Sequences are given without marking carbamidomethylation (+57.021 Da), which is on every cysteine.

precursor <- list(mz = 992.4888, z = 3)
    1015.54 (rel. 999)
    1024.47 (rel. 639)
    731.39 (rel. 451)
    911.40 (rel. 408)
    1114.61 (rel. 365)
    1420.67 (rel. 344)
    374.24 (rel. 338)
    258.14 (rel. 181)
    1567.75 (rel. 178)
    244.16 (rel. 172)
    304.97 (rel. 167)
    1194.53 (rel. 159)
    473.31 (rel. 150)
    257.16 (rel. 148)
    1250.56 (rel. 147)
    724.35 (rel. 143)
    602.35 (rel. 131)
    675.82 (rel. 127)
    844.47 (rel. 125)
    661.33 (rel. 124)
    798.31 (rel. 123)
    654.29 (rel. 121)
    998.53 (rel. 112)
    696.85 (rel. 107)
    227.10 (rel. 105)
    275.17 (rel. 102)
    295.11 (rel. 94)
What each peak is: internal PE at 227.10, y2-H2O+ at 257.16, y2-NH3+ at 258.14, y2+ at 275.17, y3+ at 374.24, y4+ at 473.31, y5+ at 602.35, y6+ at 731.39, y7+ at 844.47, b8+ at 911.40, y9-NH3+ at 998.53, y9+ at 1015.54, b9+ at 1024.47, y10+ at 1114.61, b11+ at 1250.56, b13+ at 1420.67, b14+ at 1567.75
Peptide: ILDGEMDHIPEVAFYMVGNIEEVVQK
Certainty: 99%
Mods: none; Calculated mass: 2974.4456 Da; Intensity explained: 79%; Backbone bonds with an ion: 13 of 25; Protein: ATP synthase subunit beta (DPMN_063231, A0A9D4HJY7)

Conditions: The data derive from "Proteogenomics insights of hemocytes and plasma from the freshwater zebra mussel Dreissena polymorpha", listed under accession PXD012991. The sample analysed here came from Dreissena polymorpha. Enzyme: trypsin. Instrument = Q Exactive.